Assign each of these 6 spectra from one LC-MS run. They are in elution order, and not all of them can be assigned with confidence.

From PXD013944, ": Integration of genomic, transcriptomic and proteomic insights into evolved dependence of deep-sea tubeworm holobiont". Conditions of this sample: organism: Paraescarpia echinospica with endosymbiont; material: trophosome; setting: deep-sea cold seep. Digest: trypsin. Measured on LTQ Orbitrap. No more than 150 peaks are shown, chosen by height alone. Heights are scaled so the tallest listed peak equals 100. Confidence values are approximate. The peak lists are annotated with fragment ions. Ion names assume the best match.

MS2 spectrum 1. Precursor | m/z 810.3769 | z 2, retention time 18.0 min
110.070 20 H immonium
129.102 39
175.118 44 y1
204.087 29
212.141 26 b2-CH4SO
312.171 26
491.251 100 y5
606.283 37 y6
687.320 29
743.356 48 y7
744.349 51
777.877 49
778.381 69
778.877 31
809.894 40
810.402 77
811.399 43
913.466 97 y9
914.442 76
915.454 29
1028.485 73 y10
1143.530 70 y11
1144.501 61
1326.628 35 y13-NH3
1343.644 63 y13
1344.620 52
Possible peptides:
#1 KM[Oxidation]SIDDGIHDTAGSR as its M+1 isotope (0.99)
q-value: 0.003; Measured neutral mass: 1618.739 Da (M+1 peak); Residues the ladder does not order: K1-M2, S3-I4, G7-I8, T11-S14

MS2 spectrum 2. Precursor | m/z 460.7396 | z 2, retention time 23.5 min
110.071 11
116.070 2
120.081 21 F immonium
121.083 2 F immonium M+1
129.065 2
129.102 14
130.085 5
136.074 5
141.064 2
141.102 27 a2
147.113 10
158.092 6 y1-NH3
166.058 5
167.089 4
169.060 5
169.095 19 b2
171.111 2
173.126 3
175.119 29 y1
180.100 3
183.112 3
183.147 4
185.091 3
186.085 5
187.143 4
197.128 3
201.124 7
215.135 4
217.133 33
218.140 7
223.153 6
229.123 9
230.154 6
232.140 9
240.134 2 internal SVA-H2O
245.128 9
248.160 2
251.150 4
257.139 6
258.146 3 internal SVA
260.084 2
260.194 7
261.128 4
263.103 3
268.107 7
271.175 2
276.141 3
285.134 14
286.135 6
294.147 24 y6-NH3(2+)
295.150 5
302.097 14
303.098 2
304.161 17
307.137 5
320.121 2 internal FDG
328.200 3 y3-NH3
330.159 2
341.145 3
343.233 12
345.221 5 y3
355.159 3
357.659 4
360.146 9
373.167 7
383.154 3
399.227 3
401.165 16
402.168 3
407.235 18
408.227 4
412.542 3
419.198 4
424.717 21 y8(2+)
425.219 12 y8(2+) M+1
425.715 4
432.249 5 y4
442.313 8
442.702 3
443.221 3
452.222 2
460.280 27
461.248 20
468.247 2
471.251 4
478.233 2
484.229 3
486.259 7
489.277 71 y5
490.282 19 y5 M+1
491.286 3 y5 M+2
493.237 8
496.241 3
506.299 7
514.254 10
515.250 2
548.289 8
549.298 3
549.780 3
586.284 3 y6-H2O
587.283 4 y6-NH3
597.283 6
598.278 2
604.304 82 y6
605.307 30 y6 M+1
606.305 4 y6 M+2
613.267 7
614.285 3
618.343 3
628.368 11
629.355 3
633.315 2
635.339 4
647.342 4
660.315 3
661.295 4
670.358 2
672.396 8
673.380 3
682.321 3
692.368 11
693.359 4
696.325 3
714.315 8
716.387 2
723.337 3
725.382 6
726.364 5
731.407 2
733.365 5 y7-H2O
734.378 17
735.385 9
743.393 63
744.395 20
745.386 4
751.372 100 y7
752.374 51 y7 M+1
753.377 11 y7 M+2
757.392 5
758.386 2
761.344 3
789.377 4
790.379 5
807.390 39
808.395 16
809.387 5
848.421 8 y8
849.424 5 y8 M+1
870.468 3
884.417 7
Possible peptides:
#1 APFDGSVAR as its M+1 isotope (0.90)
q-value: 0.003; Measured neutral mass: 919.465 Da (M+1 peak); Residues the ladder does not order: V7-A8

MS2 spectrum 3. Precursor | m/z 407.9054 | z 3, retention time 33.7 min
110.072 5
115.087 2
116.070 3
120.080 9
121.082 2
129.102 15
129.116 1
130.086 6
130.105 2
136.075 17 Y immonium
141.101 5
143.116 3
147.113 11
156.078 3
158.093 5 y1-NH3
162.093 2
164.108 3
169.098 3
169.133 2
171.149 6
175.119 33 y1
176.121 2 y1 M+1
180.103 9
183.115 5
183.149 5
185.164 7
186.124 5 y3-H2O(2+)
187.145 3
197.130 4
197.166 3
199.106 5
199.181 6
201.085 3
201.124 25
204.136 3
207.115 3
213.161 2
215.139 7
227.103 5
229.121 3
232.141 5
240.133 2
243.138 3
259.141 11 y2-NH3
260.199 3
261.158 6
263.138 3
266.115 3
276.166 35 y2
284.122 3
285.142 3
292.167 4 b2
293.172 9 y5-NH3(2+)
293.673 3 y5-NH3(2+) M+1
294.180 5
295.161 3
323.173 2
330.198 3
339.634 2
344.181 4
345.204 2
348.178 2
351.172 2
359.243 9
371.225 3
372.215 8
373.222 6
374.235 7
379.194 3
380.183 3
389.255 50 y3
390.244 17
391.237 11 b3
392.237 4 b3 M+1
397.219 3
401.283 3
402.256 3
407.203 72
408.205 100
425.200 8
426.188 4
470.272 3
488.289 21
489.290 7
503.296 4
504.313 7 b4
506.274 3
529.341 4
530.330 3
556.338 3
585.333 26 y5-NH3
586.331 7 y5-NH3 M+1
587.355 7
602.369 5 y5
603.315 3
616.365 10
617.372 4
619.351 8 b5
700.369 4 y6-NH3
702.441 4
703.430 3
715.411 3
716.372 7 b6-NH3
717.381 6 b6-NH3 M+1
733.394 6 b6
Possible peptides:
#1 KYVIDNVITR as its M+1 isotope (0.99)
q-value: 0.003; Measured neutral mass: 1220.694 Da (M+1 peak); Residues the ladder does not order: K1-Y2

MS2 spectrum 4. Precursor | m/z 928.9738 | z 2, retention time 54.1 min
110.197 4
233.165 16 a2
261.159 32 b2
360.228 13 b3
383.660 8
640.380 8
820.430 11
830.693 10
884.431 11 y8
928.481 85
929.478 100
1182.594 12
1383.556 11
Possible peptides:
#1 LFVINSPSNPTGM[Oxidation]AYTK as its M+1 isotope (0.55)
#2 something unlisted (0.45)
Measured neutral mass: 1855.933 Da (M+1 peak)

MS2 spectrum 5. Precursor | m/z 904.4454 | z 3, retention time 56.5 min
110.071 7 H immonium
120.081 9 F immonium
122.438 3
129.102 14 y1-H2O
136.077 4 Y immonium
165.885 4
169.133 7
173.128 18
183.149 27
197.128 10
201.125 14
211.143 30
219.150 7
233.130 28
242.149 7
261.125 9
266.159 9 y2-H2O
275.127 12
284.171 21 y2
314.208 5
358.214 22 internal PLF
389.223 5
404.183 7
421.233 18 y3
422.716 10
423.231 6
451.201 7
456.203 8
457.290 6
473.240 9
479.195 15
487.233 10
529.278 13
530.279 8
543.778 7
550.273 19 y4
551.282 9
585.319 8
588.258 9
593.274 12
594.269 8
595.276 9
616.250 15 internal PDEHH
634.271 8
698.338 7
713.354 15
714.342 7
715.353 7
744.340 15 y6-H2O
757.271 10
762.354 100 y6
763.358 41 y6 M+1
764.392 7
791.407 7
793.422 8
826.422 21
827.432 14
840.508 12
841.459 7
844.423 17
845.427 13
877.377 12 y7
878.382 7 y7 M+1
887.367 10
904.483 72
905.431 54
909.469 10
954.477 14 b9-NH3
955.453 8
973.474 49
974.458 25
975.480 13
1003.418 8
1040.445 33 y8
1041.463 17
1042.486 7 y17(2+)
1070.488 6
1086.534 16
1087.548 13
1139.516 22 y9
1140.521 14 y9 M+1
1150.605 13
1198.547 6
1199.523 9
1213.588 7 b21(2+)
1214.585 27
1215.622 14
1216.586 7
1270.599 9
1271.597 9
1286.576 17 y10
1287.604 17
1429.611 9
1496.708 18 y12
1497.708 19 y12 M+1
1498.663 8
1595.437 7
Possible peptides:
#1 MIKPVGTDELQ[Deamidated]PLFVYDPDEHHK as its M+2 isotope (0.75)
#2 MIKPVGTDELQPLFVYDPDEHHK as its M+3 isotope (0.15)
Deamidation and a 13C precursor both add about 1 Da.
Measured neutral mass: 2710.314 Da (M+2 peak)

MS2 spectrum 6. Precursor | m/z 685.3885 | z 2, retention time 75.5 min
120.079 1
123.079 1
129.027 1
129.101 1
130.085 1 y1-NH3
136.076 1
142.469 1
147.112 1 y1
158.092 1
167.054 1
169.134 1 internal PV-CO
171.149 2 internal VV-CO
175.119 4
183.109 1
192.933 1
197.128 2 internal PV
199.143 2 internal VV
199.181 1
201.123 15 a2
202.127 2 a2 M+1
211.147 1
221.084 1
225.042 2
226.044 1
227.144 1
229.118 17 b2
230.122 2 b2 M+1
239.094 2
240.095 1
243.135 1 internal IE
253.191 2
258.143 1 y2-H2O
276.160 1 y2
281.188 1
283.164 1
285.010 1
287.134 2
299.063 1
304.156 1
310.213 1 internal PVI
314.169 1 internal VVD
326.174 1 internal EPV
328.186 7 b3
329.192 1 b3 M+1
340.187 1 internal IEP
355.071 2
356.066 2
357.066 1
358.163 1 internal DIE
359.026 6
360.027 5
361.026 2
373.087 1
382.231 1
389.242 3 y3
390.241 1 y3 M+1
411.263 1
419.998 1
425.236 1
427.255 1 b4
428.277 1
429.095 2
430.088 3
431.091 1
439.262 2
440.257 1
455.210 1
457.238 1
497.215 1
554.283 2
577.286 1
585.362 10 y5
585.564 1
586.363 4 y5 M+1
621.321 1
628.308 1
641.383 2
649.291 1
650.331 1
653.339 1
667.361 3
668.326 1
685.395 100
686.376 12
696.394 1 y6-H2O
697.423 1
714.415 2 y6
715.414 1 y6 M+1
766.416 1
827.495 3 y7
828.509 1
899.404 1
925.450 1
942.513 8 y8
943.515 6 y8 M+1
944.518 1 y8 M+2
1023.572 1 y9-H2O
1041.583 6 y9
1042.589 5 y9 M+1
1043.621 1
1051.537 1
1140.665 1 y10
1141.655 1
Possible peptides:
#1 DLVVDIEPVIEK as its M+1 isotope (0.99)
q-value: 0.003; Measured neutral mass: 1368.762 Da (M+1 peak); Residues the ladder does not order: D1-L2, P8-V9